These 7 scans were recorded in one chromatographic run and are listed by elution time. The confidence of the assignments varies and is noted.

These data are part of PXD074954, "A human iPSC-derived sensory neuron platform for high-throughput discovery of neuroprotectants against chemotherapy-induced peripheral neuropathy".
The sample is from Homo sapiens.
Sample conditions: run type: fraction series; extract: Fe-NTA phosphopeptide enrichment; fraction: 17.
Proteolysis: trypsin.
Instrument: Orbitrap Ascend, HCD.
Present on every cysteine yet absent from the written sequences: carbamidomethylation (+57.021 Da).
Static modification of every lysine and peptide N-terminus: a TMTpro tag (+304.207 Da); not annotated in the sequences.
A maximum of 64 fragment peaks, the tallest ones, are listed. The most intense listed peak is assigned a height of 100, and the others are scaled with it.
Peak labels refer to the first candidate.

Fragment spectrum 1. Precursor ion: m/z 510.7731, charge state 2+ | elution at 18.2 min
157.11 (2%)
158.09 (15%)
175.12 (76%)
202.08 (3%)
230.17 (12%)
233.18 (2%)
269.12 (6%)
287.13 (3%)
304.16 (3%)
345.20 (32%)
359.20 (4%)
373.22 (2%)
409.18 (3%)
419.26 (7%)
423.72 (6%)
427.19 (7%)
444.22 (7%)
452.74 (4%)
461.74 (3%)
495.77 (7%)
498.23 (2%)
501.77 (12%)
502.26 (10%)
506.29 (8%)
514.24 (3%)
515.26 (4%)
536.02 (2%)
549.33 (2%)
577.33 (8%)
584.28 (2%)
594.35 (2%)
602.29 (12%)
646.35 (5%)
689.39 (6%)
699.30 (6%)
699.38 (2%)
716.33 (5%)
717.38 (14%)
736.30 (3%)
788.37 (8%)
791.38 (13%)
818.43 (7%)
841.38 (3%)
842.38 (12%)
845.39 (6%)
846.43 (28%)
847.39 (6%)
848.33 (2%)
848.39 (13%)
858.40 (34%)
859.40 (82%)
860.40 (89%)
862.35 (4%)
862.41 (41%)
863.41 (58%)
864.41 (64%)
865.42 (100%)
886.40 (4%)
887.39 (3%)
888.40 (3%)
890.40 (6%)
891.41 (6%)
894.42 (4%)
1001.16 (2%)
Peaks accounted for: 175.12 y1 +R; 304.16 y2 +E; 444.22 y4 +S(-h2o)A; 515.26 y5 +A; 602.29 y6 +S; 419.26 b1 +N; 506.29 b2 +S; 577.33 b3 +A; 646.35 b4 +S(-h2o); 717.38 b5 +A; 846.43 b6 +E; 157.11 y1-H2O; 158.09 y1-NH3; 287.13 y2-NH3; 427.19 y4-NH3; 498.23 y5-NH3; 584.28 y6-H2O; 699.38 b5-H2O; 549.33 a3; 689.39 a5; 818.43 a6; 501.77 parent-H2O++; 502.26 parent-NH3++
Possible sequences:
* NSAS(-h2o)AER (prob. 90%)

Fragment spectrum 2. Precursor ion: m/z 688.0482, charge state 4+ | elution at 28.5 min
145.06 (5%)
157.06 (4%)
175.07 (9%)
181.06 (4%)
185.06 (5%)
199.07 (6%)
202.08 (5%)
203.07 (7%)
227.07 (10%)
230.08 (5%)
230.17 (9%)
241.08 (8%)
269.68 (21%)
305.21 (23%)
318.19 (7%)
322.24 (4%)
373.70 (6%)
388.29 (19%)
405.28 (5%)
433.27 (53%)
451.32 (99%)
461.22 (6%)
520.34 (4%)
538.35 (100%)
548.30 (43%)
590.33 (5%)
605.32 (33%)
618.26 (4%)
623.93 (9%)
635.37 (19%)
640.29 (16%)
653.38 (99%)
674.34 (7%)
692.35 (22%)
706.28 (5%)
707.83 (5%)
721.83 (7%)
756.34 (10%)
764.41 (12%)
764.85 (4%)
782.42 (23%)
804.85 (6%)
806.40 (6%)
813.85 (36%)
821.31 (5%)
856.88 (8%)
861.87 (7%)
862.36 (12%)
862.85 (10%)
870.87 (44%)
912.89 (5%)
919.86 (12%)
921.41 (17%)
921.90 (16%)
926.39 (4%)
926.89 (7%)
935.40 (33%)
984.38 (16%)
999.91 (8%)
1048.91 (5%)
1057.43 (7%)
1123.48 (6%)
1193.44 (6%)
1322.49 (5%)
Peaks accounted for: 451.32 y1 +K; 538.35 y2 +S; 269.68 y2++; 653.38 y3 +D; 782.42 y4 +E; 813.85 y10++; 433.27 b1 +Q; 548.30 b2 +N(deam); 605.32 b3 +G; 692.35 b4 +S; 806.40 b5 +N; 921.41 b6 +D; 1123.48 b8 +SD; 640.29 b9++ +R; 919.86 b13++; 984.38 b14++ +E; 1048.91 b15++ +E; 520.34 y2-H2O; 635.37 y3-H2O; 318.19 y3-H2O++; 764.41 y4-H2O; 804.85 y10-H2O++; 862.36 y11-H2O++; 674.34 b4-H2O; 405.28 a1; 145.06 internal GS; 175.07 internal DS-CO; 185.06 internal DS-H2O; 202.08 internal SN; 203.07 internal DS; 230.08 internal ND; 305.21 cleaved tag
Possible sequences:
* QN(deam)GSNDSDRY(ph)SDNEEDSK (prob. 90%)

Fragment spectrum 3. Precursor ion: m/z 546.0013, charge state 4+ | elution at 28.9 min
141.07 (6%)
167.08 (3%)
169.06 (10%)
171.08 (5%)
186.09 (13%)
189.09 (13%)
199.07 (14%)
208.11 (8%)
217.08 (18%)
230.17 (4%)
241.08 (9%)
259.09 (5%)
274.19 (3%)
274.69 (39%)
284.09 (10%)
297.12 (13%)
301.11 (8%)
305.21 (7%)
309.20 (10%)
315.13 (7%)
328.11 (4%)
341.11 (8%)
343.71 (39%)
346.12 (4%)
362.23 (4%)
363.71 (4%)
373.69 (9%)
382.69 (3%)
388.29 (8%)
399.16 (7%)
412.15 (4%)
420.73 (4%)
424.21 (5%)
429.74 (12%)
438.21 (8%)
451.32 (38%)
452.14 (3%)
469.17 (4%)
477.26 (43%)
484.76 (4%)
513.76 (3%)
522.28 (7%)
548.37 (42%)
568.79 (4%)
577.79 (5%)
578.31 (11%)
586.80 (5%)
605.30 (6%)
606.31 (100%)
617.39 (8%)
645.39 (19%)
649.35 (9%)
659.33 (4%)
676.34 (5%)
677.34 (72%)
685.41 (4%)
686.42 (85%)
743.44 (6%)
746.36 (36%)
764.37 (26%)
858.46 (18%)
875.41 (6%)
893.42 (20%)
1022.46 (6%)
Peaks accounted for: 451.32 y1 +K; 548.37 y2 +P; 274.69 y2++; 362.23 b1 +G; 477.26 b2 +D; 606.31 b3 +E; 677.34 b4 +A; 764.37 b5 +S; 893.42 b6 +E; 1022.46 b7 +E; 617.39 y3-H2O; 309.20 y3-H2O++; 659.33 b4-H2O; 746.36 b5-H2O; 875.41 b6-H2O; 578.31 a3; 649.35 a4; 186.09 internal GQ; 189.09 internal SE-CO; 199.07 internal SE-H2O; 217.08 internal SE; 241.08 internal EE-H2O; 259.09 internal EE; 297.12 internal EGQ-H2O; 301.11 internal GQN(deam); 315.13 internal EGQ; 328.11 internal SEE-H2O; 346.12 internal SEE; 305.21 cleaved tag
Possible sequences:
* GDEASEEGQN(deam)GS(ph)SPK (prob. 75%)
* GDEASEEGQNGSS(ph)PK with an M+1 precursor (prob. 10%)

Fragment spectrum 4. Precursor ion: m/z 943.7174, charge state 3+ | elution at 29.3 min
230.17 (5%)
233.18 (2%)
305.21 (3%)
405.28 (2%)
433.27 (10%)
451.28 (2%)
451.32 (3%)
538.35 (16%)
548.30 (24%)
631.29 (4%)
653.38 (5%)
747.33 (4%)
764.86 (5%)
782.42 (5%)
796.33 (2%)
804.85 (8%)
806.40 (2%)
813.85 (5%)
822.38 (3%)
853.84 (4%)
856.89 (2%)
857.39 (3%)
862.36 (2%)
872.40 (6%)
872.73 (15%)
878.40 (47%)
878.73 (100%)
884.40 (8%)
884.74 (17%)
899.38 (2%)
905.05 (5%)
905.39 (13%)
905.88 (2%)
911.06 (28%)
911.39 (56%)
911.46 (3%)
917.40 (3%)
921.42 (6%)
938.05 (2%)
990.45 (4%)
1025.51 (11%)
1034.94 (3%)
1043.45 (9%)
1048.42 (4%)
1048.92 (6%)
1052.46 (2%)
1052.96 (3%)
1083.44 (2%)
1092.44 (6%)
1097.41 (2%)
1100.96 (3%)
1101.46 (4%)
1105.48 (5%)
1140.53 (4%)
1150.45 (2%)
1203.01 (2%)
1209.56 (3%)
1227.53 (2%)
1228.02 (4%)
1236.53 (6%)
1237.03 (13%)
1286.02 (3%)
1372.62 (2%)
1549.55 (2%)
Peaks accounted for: 451.32 y1 +K; 538.35 y2 +S; 653.38 y3 +D; 782.42 y4 +E; 911.46 y5 +E; 1025.51 y6 +N; 1140.53 y7 +D; 813.85 y10++ +RYS(ph); 433.27 b1 +Q; 548.30 b2 +N(deam); 806.40 b5 +GSN; 921.42 b6 +D; 1209.56 y8-H3PO4; 1372.62 y9-H3PO4; 764.86 y10-H3PO4++; 804.85 y10-H2O++; 822.38 y11-H3PO4++; 862.36 y11-H2O++; 905.88 y12-H3PO4++; 1092.44 y16-H3PO4++; 990.45 b7-H3PO4; 1105.48 b8-H3PO4; 631.29 b9-H3PO4++; 796.33 b11-H3PO4++; 853.84 b12-H3PO4++; 1097.41 b16-H3PO4++; 405.28 a1; 911.06 parent-H3PO4+++; 938.05 parent-NH3+++; 305.21 cleaved tag; 911.39 parent-H3PO4+++ M+1
Possible sequences:
* QN(deam)GSNDS(ph)DRYS(ph)DNEEDSK (prob. 90%)

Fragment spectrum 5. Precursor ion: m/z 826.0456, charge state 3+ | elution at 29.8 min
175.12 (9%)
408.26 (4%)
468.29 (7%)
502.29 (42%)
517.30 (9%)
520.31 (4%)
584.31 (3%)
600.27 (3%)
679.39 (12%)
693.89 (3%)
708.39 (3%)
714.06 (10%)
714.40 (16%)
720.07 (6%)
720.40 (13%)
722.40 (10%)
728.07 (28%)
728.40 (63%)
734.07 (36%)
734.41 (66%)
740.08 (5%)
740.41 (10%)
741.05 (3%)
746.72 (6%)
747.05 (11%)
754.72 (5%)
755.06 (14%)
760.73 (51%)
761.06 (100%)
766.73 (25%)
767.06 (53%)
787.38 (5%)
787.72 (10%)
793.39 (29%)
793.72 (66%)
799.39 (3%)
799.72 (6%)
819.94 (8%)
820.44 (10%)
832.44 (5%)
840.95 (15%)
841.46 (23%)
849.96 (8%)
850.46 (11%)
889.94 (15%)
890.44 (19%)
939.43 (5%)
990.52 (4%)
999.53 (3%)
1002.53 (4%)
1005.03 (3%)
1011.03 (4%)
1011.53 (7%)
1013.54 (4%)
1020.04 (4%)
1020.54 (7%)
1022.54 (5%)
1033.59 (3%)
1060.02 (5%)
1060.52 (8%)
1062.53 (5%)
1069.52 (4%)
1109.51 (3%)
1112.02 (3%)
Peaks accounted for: 175.12 y1 +R; 468.29 y4 +PPV; 679.39 y6 +PN; 1033.59 y9 +PTR; 517.30 y9++; 600.27 b3 +GGT(ph); 693.89 y13-H3PO4++; 889.94 y17-H3PO4++; 502.29 b3-H3PO4; 793.39 parent-H3PO4+++; 793.72 parent-H3PO4+++ M+1; 890.44 y17-H3PO4++ M+1
Possible sequences:
* GGT(ph)PAGS(ph)ARGS(ph)PTRPNPPVR (prob. 80%)

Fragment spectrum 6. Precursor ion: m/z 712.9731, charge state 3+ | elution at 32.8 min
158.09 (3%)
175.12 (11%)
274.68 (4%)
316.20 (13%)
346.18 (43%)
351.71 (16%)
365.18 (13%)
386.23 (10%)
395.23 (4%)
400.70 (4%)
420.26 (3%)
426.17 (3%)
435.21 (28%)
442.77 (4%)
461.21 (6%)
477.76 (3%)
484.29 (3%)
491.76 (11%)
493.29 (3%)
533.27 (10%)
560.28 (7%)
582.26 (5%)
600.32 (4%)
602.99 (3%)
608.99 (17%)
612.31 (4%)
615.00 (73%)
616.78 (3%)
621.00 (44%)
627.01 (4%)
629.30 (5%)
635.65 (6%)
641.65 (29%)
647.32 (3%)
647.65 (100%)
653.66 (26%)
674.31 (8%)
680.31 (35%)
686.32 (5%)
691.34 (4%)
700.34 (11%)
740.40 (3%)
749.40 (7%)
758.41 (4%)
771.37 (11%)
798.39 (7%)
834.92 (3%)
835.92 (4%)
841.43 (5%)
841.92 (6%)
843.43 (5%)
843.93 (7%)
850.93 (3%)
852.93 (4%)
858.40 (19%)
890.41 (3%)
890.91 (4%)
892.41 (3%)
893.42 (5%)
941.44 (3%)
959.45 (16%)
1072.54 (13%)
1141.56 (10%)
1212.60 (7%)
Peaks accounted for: 175.12 y1 +R; 346.18 y3 +GN; 461.21 y4 +D; 560.28 y5 +V; 274.68 b2++ +SR; 365.18 b3++ +T(ph); 400.70 b4++ +A; 158.09 y1-NH3; 629.30 y6-H3PO4; 700.34 y7-H3PO4; 771.37 y8-H3PO4; 426.17 y8-H2O++; 858.40 y9-H3PO4; 959.45 y10-H3PO4; 1072.54 y11-H3PO4; 316.20 b3-H3PO4++; 351.71 b4-H3PO4++; 435.21 b5-H3PO4++; 491.76 b6-H3PO4++; 582.26 b7-H2O++; 680.31 parent-H3PO4+++
Possible sequences:
* SRT(ph)AS(ph)LTSAAS(ph)VDGNR (prob. 80%)
* S(ph)RTAS(ph)LTSAAS(ph)VDGNR (prob. 15%)
Positional isomers that this scan does not fully resolve.

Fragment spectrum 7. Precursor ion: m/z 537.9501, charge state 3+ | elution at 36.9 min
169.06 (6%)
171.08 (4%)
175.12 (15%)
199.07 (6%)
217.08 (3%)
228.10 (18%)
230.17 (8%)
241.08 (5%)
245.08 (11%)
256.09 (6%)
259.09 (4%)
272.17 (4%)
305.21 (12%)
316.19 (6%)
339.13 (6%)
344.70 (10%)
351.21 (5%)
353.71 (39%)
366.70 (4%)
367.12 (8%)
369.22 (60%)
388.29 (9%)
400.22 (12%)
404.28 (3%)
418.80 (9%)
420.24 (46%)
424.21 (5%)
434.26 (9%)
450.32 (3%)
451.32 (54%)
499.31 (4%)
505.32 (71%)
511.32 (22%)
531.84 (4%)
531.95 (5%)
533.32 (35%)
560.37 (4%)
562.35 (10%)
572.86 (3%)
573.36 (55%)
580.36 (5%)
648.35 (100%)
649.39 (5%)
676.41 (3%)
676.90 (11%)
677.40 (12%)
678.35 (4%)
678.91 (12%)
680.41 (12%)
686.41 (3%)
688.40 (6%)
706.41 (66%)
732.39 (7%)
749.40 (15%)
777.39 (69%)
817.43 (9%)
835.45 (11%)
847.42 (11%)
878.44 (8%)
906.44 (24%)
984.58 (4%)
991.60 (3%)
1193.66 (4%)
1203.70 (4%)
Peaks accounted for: 451.32 y1 +K; 580.36 y2 +E; 649.39 y3 +S(-h2o); 706.41 y4 +G; 353.71 y4++; 835.45 y5 +E; 420.24 b1 +D; 533.32 b2 +L; 648.35 b3 +D; 777.39 b4 +E; 906.44 b5 +E; 562.35 y2-H2O; 316.19 y3-H2O++; 688.40 y4-H2O; 344.70 y4-H2O++; 817.43 y5-H2O; 749.40 a4; 878.44 a5; 531.95 parent-H2O+++; 171.08 internal S(-h2o)E-CO; 199.07 internal S(-h2o)E; 217.08 internal DE-CO; 241.08 internal EE-H2O; 245.08 internal DE; 256.09 internal EGS(-h2o); 259.09 internal EE; 305.21 cleaved tag
Possible sequences:
* DLDEEGS(-h2o)EK (prob. 90%)